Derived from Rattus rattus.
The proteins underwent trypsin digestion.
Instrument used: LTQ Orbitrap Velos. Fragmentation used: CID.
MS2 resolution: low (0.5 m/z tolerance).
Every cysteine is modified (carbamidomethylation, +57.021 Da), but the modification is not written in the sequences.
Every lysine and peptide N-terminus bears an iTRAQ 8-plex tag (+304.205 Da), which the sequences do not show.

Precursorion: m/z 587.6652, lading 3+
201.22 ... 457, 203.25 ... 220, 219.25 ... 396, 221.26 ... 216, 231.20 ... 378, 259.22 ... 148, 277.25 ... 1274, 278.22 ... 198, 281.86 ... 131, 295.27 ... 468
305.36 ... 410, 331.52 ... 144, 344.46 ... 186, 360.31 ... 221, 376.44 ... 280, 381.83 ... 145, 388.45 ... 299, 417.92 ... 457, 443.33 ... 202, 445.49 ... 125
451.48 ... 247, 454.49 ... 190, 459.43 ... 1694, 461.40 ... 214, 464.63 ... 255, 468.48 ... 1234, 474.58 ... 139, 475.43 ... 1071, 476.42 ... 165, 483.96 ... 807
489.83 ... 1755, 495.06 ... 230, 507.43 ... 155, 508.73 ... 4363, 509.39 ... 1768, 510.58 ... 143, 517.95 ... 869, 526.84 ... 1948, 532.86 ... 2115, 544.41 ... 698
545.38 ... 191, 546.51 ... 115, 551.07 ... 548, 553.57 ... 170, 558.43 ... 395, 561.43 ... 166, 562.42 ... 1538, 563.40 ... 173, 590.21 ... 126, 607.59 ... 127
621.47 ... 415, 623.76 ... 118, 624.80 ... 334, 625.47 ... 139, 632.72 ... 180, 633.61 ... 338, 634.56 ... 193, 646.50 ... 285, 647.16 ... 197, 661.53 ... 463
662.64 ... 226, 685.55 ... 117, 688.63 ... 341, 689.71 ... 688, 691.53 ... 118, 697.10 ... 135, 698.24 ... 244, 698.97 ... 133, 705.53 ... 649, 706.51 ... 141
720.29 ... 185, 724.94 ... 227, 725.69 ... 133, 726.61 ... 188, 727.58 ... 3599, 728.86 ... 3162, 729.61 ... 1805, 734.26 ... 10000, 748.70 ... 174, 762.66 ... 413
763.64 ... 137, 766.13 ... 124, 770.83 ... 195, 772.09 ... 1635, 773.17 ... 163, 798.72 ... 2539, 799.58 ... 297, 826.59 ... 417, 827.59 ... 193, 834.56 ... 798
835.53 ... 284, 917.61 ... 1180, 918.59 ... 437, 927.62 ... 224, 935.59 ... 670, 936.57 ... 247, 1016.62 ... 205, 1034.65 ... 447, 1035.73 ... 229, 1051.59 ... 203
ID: AVTEETVKEF (high, 99%)
Modifications: only the fixed ones
Error: -4.5 ppm
Matched intensity: 52%
Bond coverage: 8 of 9
Precursor neutral mass: 1759.974 Da
Peptide ends: one end was not made by the enzyme
Order taken from the database: T3-E4
Peak identities:
277.25 → y2-H2O
295.27 → y2
376.44 → b1
417.92 → b5^2
459.43 → b6-H2O^2
468.48 → b6^2
475.43 → b2
476.42 → b2 13C
508.73 → b7-H2O^2
517.95 → b7^2
558.43 → b3-H2O
705.53 → b4
706.51 → b4 13C
727.58 → y3
734.26 → b8^2
798.72 → b9^2
826.59 → y4
827.59 → y4 13C
834.56 → b5
835.53 → b5 13C
917.61 → b6-H2O
918.59 → b6-H2O 13C
927.62 → y5
935.59 → b6
936.57 → b6 13C
1016.62 → b7-H2O
1034.65 → b7
1035.73 → b7 13C